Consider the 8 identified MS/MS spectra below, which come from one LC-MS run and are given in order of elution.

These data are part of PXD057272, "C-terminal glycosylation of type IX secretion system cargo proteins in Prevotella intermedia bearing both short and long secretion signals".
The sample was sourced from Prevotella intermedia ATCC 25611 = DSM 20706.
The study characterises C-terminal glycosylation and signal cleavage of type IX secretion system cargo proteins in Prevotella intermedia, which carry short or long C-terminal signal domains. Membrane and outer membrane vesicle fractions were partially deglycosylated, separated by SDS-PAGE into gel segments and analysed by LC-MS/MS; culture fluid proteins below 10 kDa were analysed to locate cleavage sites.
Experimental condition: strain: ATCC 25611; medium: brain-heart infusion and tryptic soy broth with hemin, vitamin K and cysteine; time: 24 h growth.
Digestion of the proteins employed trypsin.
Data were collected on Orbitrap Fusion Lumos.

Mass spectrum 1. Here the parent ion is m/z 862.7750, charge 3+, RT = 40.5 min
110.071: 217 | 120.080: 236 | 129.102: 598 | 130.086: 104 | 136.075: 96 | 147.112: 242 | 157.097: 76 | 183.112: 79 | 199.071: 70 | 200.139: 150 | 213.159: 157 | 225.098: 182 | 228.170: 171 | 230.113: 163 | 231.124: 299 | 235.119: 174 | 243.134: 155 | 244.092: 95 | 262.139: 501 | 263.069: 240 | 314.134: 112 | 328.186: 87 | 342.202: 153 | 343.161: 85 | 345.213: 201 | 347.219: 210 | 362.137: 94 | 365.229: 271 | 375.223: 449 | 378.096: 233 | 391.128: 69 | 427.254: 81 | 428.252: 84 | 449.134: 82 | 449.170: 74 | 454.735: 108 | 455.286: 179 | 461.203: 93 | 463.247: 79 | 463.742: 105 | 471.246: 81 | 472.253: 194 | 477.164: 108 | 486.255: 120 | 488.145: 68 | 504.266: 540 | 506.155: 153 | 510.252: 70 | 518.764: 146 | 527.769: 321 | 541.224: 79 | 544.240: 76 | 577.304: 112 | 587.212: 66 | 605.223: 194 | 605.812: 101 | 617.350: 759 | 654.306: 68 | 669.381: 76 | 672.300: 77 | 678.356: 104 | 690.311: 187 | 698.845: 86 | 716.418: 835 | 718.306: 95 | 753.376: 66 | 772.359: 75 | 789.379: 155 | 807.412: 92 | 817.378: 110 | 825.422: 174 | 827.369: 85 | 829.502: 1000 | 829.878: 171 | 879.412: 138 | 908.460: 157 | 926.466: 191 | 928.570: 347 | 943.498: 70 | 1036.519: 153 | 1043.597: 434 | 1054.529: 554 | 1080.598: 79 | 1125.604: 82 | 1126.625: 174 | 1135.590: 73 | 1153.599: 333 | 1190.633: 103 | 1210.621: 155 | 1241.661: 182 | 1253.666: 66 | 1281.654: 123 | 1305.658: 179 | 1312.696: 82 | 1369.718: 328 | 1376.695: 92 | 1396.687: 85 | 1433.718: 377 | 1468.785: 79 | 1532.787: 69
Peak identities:
m/z 147.112: y1 +K
m/z 262.139: y2 +D
m/z 375.223: y3 +I
m/z 504.266: y4 +E
m/z 617.350: y5 +L
m/z 716.418: y6 +V
m/z 829.502: y7 +I
m/z 928.570: y8 +V
m/z 1043.597: y9 +D
m/z 1190.633: y10 +M(ox)
m/z 1305.658: y11 +D
m/z 1376.695: y12 +A
m/z 1433.718: y13 +G
m/z 1532.787: y14 +V
m/z 228.170: b2 +VK
m/z 365.229: b3 +H
m/z 678.356: b6 +PSE
m/z 825.422: b7 +F
m/z 926.466: b8 +T
m/z 463.742: b8++
m/z 1054.529: b9 +Q
m/z 527.769: b9++
m/z 1153.599: b10 +V
m/z 577.304: b10++
m/z 1210.621: b11 +G
m/z 605.812: b11++
m/z 1281.654: b12 +A
m/z 1396.687: b13 +D
m/z 698.845: b13++
m/z 772.359: b14++ +M(ox)
m/z 829.878: b15++ +D
m/z 879.412: b16++ +V
m/z 129.102: y1-H2O
m/z 130.086: y1-NH3
m/z 486.255: y4-H2O
m/z 1241.661: y11-CH4SO
m/z 1312.696: y12-CH4SO
m/z 1369.718: y13-CH4SO
m/z 1468.785: y14-CH4SO
m/z 347.219: b3-H2O
m/z 807.412: b7-H2O
m/z 908.460: b8-H2O
m/z 454.735: b8-H2O++
m/z 1036.519: b9-H2O
m/z 518.764: b9-H2O++
m/z 1135.590: b10-H2O
m/z 1125.604: a10
m/z 1253.666: a12
m/z 157.097: int(VG)
m/z 213.159: int(VI)
m/z 230.113: int(TQ)
m/z 235.119: int(HP)
m/z 243.134: int(LE)
m/z 244.092: int(GAD)
m/z 263.069: int(DM(ox))
m/z 314.134: int(PSE)
m/z 328.186: int(DVI)
m/z 342.202: int(VLE)
m/z 343.161: int(VGAD)
m/z 362.137: int(M(ox)DV)
m/z 378.096: int(DM(ox)D)
m/z 391.128: int(GADM(ox))
m/z 427.254: int(DVIV)
m/z 449.134: int(ADM(ox)D)
m/z 455.286: int(IVLE)
m/z 461.203: int(PSEF)
m/z 471.246: int(LEID)
m/z 477.164: int(DM(ox)DV)
m/z 690.311: int(PSEFTQ)
m/z 110.071: immonium H
m/z 120.080: immonium F
Best hit: VKHPSEFTQVGADM(ox)DVIVLEIDK 0.99

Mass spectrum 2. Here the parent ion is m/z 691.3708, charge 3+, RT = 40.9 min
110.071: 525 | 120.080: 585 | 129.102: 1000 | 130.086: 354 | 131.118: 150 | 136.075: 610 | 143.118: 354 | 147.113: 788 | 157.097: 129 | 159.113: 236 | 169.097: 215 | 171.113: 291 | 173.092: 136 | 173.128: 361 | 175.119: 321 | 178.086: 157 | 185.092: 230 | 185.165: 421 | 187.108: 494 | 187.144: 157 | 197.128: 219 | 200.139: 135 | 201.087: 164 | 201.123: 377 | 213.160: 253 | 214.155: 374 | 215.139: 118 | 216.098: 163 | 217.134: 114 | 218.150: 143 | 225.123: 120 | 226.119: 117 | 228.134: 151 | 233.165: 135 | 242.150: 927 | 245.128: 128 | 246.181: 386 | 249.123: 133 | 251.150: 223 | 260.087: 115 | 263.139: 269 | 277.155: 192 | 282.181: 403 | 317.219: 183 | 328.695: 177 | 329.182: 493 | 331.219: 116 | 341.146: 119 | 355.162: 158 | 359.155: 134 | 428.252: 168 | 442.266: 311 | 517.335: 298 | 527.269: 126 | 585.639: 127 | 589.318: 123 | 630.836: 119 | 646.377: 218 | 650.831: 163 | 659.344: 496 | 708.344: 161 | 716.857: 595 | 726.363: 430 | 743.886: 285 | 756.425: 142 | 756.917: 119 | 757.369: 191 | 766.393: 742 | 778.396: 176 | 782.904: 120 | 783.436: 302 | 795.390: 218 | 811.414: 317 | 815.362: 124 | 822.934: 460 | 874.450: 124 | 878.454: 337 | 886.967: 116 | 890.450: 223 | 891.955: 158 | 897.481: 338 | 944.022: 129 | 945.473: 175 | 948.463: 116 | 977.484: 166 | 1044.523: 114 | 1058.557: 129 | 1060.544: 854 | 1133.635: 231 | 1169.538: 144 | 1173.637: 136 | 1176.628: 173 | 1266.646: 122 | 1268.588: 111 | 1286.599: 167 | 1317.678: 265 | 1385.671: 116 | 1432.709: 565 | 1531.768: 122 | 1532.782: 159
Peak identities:
m/z 147.113: y1 +K
m/z 246.181: y2 +V
m/z 517.335: y5 +GTI
m/z 646.377: y6 +E
m/z 783.436: y7 +H
m/z 897.481: y8 +N
m/z 1060.544: y9 +Y
m/z 1173.637: y10 +I
m/z 630.836: y11++ +S
m/z 1317.678: y12 +G
m/z 659.344: y12++
m/z 1432.709: y13 +D
m/z 716.857: y13++
m/z 1531.768: y14 +V
m/z 766.393: y14++
m/z 822.934: y15++ +L
m/z 886.967: y16++ +Q
m/z 187.108: b2 +VS
m/z 428.252: b4 +LQ
m/z 778.396: b14++
m/z 129.102: y1-H2O
m/z 130.086: y1-NH3
m/z 650.831: y12-NH3++
m/z 708.344: y13-NH3++
m/z 878.454: y16-NH3++
m/z 169.097: b2-H2O
m/z 282.181: b3-H2O
m/z 159.113: a2
m/z 173.128: int(SL-CO)
m/z 185.165: int(LV-CO)
m/z 187.144: int(TI-CO)
m/z 197.128: int(TI-H2O)
m/z 201.123: int(SL)
m/z 213.160: int(LV)
m/z 214.155: int(LQ-CO)
m/z 215.139: int(TI)
m/z 242.150: int(LQ)
m/z 260.087: int(DGS)
m/z 277.155: int(IY)
m/z 329.182: int(SLQ)
m/z 359.155: int(VDGS)
m/z 442.266: int(SLQL)
m/z 110.071: immonium H
m/z 136.075: immonium Y
m/z 1532.782: y14 13C
Best hit: VSLQLVDGSIYNHEGTIVK 0.99

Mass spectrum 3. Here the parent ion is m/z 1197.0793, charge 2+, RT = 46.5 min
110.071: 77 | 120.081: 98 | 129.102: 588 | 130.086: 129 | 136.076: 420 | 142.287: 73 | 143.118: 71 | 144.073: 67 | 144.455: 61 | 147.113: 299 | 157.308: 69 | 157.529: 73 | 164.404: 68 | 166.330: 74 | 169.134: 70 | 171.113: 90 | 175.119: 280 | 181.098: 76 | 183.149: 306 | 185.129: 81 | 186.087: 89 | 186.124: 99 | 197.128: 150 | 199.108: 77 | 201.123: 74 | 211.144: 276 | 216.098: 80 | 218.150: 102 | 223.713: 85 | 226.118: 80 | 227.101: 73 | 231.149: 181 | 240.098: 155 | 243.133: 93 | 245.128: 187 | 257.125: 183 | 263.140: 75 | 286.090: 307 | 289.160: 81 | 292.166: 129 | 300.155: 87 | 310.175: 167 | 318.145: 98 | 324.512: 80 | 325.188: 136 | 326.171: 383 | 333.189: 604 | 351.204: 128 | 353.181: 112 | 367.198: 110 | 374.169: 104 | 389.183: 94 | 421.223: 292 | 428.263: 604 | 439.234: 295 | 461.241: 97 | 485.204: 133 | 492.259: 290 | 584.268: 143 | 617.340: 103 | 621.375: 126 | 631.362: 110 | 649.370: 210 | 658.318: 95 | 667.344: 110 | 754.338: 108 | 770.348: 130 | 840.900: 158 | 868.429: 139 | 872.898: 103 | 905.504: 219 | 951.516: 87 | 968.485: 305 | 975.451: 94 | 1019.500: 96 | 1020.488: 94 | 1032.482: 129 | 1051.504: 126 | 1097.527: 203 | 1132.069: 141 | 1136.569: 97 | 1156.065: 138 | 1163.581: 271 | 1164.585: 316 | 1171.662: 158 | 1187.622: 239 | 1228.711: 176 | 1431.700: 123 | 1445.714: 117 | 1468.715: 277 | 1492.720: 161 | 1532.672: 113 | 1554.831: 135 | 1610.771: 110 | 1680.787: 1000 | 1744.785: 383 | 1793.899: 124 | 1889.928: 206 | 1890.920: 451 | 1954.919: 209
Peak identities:
m/z 175.119: y1 +R
m/z 492.259: y4 +GLM(ox)
m/z 770.348: y6 +YD
m/z 1032.482: y8 +YV
m/z 1744.785: y15
m/z 872.898: y15++
m/z 1954.919: y17 +PI
m/z 1051.504: y18++ +F
m/z 292.166: b2 +KY
m/z 439.234: b3 +F
m/z 649.370: b5 +PI
m/z 428.263: y4-CH4SO
m/z 968.485: y8-CH4SO
m/z 1097.527: y9-CH4SO
m/z 1468.715: y13-CH4SO
m/z 1680.787: y15-CH4SO
m/z 840.900: y15-CH4SO++
m/z 1890.920: y17-CH4SO
m/z 1019.500: y18-CH4SO++
m/z 421.223: b3-H2O
m/z 631.362: b5-H2O
m/z 621.375: a5
m/z 120.081: immonium F
m/z 136.076: immonium Y
Best hit: KYFPIPDSANVEYVYDGLM(ox)R 0.90

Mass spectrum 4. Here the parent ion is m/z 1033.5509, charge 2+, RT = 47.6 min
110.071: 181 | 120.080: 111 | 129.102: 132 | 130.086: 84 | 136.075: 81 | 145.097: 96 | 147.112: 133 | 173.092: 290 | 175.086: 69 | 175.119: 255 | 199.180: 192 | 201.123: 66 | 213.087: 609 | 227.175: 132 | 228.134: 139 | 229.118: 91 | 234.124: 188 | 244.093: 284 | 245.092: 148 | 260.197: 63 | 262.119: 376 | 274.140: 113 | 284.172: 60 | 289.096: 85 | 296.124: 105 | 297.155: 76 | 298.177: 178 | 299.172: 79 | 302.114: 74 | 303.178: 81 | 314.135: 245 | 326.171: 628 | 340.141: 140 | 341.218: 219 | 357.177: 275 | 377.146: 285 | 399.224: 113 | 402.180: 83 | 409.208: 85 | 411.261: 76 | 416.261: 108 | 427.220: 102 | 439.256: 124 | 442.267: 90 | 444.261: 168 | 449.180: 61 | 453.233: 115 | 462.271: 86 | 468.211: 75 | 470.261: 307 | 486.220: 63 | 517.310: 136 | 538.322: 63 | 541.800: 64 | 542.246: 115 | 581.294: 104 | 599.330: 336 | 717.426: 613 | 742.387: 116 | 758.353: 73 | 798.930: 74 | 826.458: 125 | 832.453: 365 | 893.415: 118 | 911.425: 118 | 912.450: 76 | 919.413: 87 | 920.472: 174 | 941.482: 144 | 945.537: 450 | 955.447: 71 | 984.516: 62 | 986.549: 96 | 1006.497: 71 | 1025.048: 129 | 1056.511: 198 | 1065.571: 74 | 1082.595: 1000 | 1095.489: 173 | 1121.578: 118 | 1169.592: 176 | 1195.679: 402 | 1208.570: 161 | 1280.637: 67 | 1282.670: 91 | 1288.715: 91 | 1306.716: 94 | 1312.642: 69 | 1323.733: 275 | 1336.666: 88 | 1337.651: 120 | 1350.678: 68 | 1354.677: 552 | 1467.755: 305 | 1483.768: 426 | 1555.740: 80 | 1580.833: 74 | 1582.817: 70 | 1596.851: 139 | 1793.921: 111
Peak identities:
m/z 175.119: y1 +R
m/z 303.178: y2 +Q
m/z 416.261: y3 +L
m/z 517.310: y4 +T
m/z 717.426: y6 +SL
m/z 832.453: y7 +D
m/z 945.537: y8 +L
m/z 1082.595: y9 +H
m/z 541.800: y9++
m/z 1195.679: y10 +L
m/z 1323.733: y11 +Q
m/z 1483.768: y12 +C(cam)
m/z 742.387: y12++
m/z 1596.851: y13 +L
m/z 798.930: y13++
m/z 920.472: y15++ +NE
m/z 227.175: b2 +LL
m/z 341.218: b3 +N
m/z 470.261: b4 +E
m/z 984.516: b8
m/z 1121.578: b9 +H
m/z 1065.571: y9-NH3
m/z 1306.716: y11-NH3
m/z 453.233: b4-NH3
m/z 199.180: a2
m/z 442.267: a4
m/z 1025.048: precursor-NH3++
m/z 357.177: int(LNE)
m/z 402.180: int(LC(cam)Q)
m/z 110.071: immonium H
Best hit: LLNELC(cam)QLHLDSLTLQR 0.90

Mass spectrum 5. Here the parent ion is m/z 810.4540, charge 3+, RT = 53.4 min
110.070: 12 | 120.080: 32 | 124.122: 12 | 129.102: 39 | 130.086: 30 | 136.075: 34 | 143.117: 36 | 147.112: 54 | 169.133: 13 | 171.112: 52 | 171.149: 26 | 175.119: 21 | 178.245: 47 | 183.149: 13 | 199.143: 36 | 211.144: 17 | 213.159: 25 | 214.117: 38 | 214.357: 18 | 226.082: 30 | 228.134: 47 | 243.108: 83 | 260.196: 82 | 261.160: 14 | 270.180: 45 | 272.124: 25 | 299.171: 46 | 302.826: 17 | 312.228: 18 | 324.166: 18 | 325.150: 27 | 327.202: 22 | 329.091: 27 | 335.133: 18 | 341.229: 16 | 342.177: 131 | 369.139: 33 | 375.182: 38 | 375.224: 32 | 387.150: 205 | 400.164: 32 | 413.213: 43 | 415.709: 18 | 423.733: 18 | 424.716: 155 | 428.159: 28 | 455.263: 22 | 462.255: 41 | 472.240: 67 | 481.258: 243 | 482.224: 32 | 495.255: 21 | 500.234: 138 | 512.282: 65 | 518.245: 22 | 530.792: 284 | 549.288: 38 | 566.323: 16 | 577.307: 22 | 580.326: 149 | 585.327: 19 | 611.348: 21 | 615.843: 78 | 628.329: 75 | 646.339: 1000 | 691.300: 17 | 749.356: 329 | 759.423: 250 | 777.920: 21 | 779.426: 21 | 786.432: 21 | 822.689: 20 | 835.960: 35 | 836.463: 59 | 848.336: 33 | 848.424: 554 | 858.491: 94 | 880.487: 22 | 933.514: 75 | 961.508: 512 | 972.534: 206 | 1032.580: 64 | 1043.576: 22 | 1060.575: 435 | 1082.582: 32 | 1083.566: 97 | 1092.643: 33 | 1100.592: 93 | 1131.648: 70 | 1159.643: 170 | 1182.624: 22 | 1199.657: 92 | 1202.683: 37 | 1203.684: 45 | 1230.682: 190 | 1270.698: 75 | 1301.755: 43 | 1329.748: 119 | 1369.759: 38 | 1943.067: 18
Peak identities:
m/z 147.112: y1 +K
m/z 260.196: y2 +I
m/z 375.224: y3 +D
m/z 462.255: y4 +S
m/z 549.288: y5 +S
m/z 646.339: y6 +P
m/z 759.423: y7 +I
m/z 858.491: y8 +V
m/z 972.534: y9 +N
m/z 1100.592: y10 +Q
m/z 1199.657: y11 +V
m/z 1270.698: y12 +A
m/z 1369.759: y13 +V
m/z 577.307: b5
m/z 749.356: b7 +GD
m/z 375.182: b7++
m/z 848.424: b8 +V
m/z 424.716: b8++
m/z 961.508: b9 +I
m/z 481.258: b9++
m/z 1060.575: b10 +V
m/z 530.792: b10++
m/z 1159.643: b11 +V
m/z 580.326: b11++
m/z 1230.682: b12 +A
m/z 615.843: b12++
m/z 1329.748: b13 +V
m/z 786.432: b15++ +QN
m/z 835.960: b16++ +V
m/z 129.102: y1-H2O
m/z 130.086: y1-NH3
m/z 628.329: y6-H2O
m/z 1082.582: y10-H2O
m/z 1083.566: y10-NH3
m/z 1182.624: y11-NH3
m/z 415.709: b8-H2O++
m/z 777.920: b15-NH3++
m/z 933.514: a9
m/z 1032.580: a10
m/z 1131.648: a11
m/z 1202.683: a12
m/z 1301.755: a13
m/z 143.117: int(VA-CO)
m/z 171.112: int(VA)
m/z 171.149: int(VV-CO)
m/z 183.149: int(IP-CO)
m/z 199.143: int(VV)
m/z 211.144: int(IP)
m/z 213.159: int(VI)
m/z 214.117: int(NV)
m/z 228.134: int(VQ)
m/z 243.108: int(QN)
m/z 270.180: int(VVA)
m/z 272.124: int(VGD)
m/z 299.171: int(AVQ)
m/z 312.228: int(VIV)
m/z 327.202: int(NVI)
m/z 342.177: int(VQN)
m/z 387.150: int(PSSD)
m/z 413.213: int(AVQN)
m/z 455.263: int(QNVI)
m/z 500.234: int(PSSDI)
m/z 136.075: immonium Y
m/z 836.463: b16++ 13C
m/z 1203.684: a12 13C
Best hit: RYASVGDVIVVAVQNVIPSSDIK 0.99

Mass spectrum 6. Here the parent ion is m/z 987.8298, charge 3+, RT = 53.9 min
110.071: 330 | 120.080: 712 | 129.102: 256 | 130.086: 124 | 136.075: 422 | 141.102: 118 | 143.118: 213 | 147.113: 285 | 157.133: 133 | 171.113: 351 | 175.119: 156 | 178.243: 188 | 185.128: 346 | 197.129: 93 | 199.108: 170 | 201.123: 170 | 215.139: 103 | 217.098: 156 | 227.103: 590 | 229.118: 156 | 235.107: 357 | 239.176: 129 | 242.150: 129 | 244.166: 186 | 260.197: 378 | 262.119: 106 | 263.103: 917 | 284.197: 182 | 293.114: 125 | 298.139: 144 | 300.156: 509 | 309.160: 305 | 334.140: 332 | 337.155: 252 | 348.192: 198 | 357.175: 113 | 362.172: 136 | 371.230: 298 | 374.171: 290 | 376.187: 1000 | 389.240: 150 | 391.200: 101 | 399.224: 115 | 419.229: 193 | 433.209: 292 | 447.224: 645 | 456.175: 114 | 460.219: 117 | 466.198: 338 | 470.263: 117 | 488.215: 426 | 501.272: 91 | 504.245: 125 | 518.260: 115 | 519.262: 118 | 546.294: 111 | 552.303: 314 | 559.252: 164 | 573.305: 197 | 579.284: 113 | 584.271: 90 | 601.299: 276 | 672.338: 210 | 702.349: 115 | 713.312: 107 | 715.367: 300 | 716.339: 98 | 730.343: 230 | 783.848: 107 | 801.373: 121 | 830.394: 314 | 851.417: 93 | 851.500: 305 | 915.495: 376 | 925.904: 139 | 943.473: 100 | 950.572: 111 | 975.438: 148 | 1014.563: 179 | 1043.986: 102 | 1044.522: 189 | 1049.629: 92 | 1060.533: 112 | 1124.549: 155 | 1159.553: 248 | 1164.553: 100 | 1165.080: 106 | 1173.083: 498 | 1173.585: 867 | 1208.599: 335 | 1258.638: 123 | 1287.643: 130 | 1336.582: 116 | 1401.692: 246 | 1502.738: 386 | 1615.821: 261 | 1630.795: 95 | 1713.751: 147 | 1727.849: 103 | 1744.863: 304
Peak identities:
m/z 147.113: y1 +K
m/z 260.197: y2 +I
m/z 389.240: y3 +E
m/z 552.303: y4 +Y
m/z 715.367: y5 +Y
m/z 830.394: y6 +D
m/z 943.473: y7 +I
m/z 1044.522: y8 +T
m/z 1159.553: y9 +D
m/z 1287.643: y10 +K
m/z 1401.692: y11 +N
m/z 1502.738: y12 +T
m/z 1615.821: y13 +L
m/z 1744.863: y14 +E
m/z 1124.549: y18++
m/z 1173.083: y19++ +P
m/z 1208.599: y20++ +A
m/z 263.103: b2 +FD
m/z 376.187: b3 +I
m/z 447.224: b4 +A
m/z 546.294: b5 +V
m/z 129.102: y1-H2O
m/z 130.086: y1-NH3
m/z 371.230: y3-H2O
m/z 1727.849: y14-NH3
m/z 235.107: a2
m/z 348.192: a3
m/z 419.229: a4
m/z 143.118: int(AV-CO)
m/z 157.133: int(IA-CO)
m/z 171.113: int(AV)
m/z 185.128: int(IA)
m/z 197.129: int(LT-H2O)
m/z 199.108: int(PE-CO)
m/z 201.123: int(DI-CO)
m/z 215.139: int(LT)
m/z 227.103: int(PE)
m/z 229.118: int(DI)
m/z 242.150: int(AVA)
m/z 262.119: int(FN)
m/z 284.197: int(IAV)
m/z 293.114: int(YE)
m/z 298.139: int(APE)
m/z 300.156: int(DIA)
m/z 357.175: int(NIE)
m/z 374.171: int(PEF)
m/z 399.224: int(DIAV)
m/z 456.175: int(YYE)
m/z 470.263: int(NIEL)
m/z 488.215: int(PEFN)
m/z 504.245: int(EFNI)
m/z 601.299: int(PEFNI)
m/z 730.343: int(PEFNIE)
m/z 120.080: immonium F
m/z 136.075: immonium Y
m/z 1173.585: y19++ 13C
Best hit: FDIAVAPEFNIELTNKDTIDYYEIK 0.99

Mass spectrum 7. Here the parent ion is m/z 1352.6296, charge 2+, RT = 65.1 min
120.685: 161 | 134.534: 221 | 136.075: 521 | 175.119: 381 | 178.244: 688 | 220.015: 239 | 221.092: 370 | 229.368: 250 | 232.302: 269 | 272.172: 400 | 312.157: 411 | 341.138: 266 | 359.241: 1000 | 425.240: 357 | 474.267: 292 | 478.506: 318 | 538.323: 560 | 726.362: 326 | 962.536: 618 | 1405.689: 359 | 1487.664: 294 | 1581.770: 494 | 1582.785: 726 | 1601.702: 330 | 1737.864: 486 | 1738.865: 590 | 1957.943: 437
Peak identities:
m/z 175.119: y1 +R
m/z 359.241: y3 +LA
m/z 474.267: y4 +D
m/z 962.536: y8
m/z 1581.770: y14
m/z 1737.864: y16 +GV
m/z 1957.943: y18 +GY
m/z 221.092: b2 +GY
m/z 136.075: immonium Y
m/z 1582.785: y14 13C
m/z 1738.865: y16 13C
Best hit: GYDTFYGYGVSTNTTDEFVIDLAR 0.90

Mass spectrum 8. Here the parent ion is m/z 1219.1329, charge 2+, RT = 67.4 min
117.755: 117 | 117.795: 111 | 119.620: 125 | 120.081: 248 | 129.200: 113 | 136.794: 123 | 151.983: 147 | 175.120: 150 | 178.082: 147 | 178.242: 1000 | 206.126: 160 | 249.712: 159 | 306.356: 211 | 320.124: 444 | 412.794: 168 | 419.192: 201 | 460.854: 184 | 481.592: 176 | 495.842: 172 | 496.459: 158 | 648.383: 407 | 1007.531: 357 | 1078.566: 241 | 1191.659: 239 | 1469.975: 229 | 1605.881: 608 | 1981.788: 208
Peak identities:
m/z 175.120: y1 +R
m/z 648.383: y5
m/z 1007.531: y8 +PFD
m/z 1078.566: y9 +A
m/z 1191.659: y10 +L
m/z 1605.881: y14
m/z 320.124: b3 +DGF
m/z 419.192: b4 +V
m/z 120.081: immonium F
Best hit: DGFVIDGQPGFILAPFDQVFVR 0.90